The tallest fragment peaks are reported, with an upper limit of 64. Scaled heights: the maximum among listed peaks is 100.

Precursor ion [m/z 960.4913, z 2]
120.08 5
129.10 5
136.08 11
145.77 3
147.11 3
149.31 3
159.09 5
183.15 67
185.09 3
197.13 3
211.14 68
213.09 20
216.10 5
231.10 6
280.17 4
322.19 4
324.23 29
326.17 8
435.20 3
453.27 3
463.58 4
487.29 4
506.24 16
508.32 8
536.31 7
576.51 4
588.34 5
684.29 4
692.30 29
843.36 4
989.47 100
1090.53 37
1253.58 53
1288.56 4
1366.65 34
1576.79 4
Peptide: ETLPIIYTPTVGEAC[Carbamidomethyl]QK, 0.99
Modifications: carbamidomethylation on C15
Molecular formula: C85H138N20O28S
Matched intensity: 89%
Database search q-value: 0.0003
Source protein: Malic enzyme (Tb11.02.3130, Q385M3)
Protein positions: 97-113
Organism: Trypanosoma brucei
Measured neutral mass: 1918.968 Da
Order not shown by the fragments: E1-T2, P4-I5, P9-V11, G12-E13, C15-Q16
Peak identities: 989.47 -> y9; 211.14 -> int LP; 183.15 -> int LP-CO; 1253.58 -> y11; 1090.53 -> y10; 1366.65 -> y12; 692.30 -> y6; 324.23 -> int LPI; 213.09 -> b2-H2O; 506.24 -> y4; 136.08 -> Imm-Y; 326.17 -> b3-H2O; 536.31 -> b5-H2O; 231.10 -> b2; 129.10 -> y1-H2O; 588.34 -> int PIIYT; 1576.79 -> y14; 487.29 -> int PIIY; 147.11 -> y1; 435.20 -> y3

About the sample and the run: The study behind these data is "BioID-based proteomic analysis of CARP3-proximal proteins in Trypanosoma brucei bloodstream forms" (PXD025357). The analysed material came from Trypanosoma brucei. Conditions of this sample: material: cells; time: bloodstream form. For digestion, trypsin was used. MS used: Q Exactive. Charge deconvolution was applied to those fragments whose charge was readable.